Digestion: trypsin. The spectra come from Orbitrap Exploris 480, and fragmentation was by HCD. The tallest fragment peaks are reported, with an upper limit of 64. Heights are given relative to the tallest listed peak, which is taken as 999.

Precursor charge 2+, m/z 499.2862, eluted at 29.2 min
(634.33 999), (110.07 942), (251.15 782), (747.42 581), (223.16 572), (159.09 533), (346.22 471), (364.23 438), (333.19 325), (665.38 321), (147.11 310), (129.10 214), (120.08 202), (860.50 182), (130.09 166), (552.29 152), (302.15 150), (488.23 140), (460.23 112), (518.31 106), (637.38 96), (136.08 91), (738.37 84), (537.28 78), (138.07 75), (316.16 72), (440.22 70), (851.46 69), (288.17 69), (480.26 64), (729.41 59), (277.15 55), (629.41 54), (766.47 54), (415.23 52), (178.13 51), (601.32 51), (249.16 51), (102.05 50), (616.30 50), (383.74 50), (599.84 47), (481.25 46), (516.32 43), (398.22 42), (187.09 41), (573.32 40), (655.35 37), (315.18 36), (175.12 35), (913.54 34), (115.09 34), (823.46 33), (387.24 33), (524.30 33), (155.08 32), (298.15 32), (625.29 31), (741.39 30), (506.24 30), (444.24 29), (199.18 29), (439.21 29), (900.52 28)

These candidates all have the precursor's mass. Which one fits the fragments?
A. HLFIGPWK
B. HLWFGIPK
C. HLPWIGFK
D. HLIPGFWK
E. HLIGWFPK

Option D, HLIPGFWK. Compare the matched b and y ions: 8 for A, 5 for B, 5 for C, 11 for D and 7 for E.

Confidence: very strong, 99%
Matched peaks: 147.11 (y1); 333.19 (y2); 480.26 (y3); 537.28 (y4); 634.33 (y5); 747.42 (y6); 860.50 (y7); 251.15 (b2); 364.23 (b3); 518.31 (b5); 665.38 (b6); 129.10 (y1-H2O); 130.09 (y1-NH3); 315.18 (y2-H2O); 316.16 (y2-NH3); 346.22 (b3-H2O); 223.16 (a2); 637.38 (a6); 155.08 (internal PG); 302.15 (internal PGF); 415.23 (internal IPGF); 488.23 (internal PGFW); 110.07 (immonium H); 120.08 (immonium F); 159.09 (immonium W)
Likely also present: LYYMPQGEVFHLNKVR (4+), giving 175.12 (y1); 277.15 (b2); 440.22 (b3); 516.32 (y4); 629.41 (y5); 913.54 (y7)